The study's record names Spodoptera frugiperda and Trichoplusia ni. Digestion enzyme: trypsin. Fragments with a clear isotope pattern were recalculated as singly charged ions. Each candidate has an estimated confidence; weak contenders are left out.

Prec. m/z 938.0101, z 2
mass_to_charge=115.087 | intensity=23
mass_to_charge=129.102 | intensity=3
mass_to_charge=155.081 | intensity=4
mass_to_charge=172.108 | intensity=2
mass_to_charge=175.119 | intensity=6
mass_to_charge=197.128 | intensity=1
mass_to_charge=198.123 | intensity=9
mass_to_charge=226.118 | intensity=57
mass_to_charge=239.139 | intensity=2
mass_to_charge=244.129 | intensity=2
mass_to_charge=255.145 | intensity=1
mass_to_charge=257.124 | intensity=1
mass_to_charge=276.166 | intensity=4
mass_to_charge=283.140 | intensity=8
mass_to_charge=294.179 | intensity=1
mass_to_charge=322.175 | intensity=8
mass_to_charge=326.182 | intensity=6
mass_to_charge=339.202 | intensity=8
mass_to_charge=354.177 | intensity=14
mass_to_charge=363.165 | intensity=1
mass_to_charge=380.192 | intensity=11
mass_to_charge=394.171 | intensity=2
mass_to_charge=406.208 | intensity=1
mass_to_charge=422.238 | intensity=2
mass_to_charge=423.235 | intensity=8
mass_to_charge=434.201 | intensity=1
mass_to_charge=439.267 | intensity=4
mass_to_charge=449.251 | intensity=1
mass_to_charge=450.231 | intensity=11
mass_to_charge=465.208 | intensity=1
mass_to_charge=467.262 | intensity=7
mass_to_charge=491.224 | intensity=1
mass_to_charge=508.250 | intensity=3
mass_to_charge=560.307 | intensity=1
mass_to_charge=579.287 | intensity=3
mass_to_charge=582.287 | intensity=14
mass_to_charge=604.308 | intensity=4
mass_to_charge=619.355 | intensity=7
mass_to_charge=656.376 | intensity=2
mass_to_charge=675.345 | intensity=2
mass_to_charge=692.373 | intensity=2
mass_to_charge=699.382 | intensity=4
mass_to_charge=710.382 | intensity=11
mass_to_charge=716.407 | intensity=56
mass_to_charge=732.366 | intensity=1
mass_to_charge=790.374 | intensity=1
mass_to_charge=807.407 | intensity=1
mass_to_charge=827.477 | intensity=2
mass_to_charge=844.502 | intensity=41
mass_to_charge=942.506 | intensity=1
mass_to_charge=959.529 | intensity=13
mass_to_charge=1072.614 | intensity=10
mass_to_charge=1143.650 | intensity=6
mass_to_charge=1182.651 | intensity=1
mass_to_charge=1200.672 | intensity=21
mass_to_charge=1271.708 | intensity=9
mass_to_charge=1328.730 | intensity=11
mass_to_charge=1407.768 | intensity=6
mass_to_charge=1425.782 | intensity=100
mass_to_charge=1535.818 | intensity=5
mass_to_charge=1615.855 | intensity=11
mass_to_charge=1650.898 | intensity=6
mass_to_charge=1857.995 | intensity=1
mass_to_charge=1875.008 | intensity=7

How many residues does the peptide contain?
18 residues long.

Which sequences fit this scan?
[Gln->pyro-Glu]-QLPQPGAGALDKPPVFTR 0.99

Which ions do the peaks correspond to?
175.119 y_1, 276.166 y_2, 423.235 y_3, 619.355 y_5, 716.407 y_6, 844.502 y_7, 959.529 y_8, 1072.614 y_9, 1143.650 y_10, 1200.672 y_11, 1271.708 y_12, 1328.730 y_13, 1425.782 y_14, 1650.898 y_16, 322.175 b_3, 450.231 b_4, 604.308 b_6, 675.345 b_7, 732.366 b_8, 406.208 y_3-NH3, 699.382 y_6-NH3, 827.477 y_7-NH3, 942.506 y_8-NH3, 1182.651 y_11-H2O, 1407.768 y_14-H2O, 1535.818 y_15-H2O, 197.128 a_2, 294.179 a_3, 422.238 a_4, 1875.008 p, 155.081 internal-PG, 198.123 internal-PQ-CO, 226.118 internal-PQ, 244.129 internal-DK, 257.124 internal-GAGA, 283.140 internal-QPG, 339.202 internal-LPQ, 354.177 internal-QPGA, 380.192 internal-PQPG, 467.262 internal-PGAGAL, 508.250 internal-PQPGAG

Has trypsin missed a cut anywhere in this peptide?
Zero.

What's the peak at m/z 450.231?
The peak at m/z 450.231 comes from b_4, that is, the first 4 residues (QLPQ), charge 1+.

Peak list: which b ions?
b3, b4, b6, b7 and b8.

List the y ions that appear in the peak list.
y1, y2, y3, y5, y6, y7, y8, y9, y10, y11, y12, y13, y14 and y16.